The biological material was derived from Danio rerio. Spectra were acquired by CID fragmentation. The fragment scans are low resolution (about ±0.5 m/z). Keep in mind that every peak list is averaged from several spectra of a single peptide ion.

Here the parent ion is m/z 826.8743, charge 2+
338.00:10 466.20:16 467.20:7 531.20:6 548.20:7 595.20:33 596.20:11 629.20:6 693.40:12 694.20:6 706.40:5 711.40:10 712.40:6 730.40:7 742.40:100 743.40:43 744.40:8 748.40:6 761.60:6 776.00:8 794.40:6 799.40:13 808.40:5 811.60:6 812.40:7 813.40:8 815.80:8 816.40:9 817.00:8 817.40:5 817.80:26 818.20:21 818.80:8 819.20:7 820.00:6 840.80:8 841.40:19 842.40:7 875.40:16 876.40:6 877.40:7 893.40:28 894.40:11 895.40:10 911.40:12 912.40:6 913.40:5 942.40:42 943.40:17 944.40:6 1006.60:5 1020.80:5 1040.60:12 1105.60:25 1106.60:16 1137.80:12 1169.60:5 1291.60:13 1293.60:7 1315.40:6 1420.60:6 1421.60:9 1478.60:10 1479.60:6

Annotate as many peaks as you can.
466.20,y_3 +QYR
595.20,y_4 +E
742.40,y_5 +F
841.40,y_6 +V
942.40,y_7 +T
1105.60,y_8 +Y
1291.60,y_9 +W
1420.60,y_10 +E
548.20,b_4
812.40,b_6 +YT
911.40,b_7 +V
1315.40,b_10 +FEQ
1478.60,b_11 +Y
531.20,b_4-NH3
693.40,b_5-H2O
794.40,b_6-H2O
893.40,b_7-H2O
1169.60,b_9-H2O
817.80,precursor-H2O²⁺
596.20,y_4 iso1
743.40,y_5 iso1
842.40,y_6 iso1
894.40,b_7-H2O iso1
912.40,b_7 iso1
943.40,y_7 iso1
1106.60,y_8 iso1
1479.60,b_11 iso1

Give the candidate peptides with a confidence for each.
TMEWYTVFEQYR, 0.99

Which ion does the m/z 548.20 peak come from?
At m/z 548.20: b_4, corresponding to the first 4 residues (TMEW), charge 1+.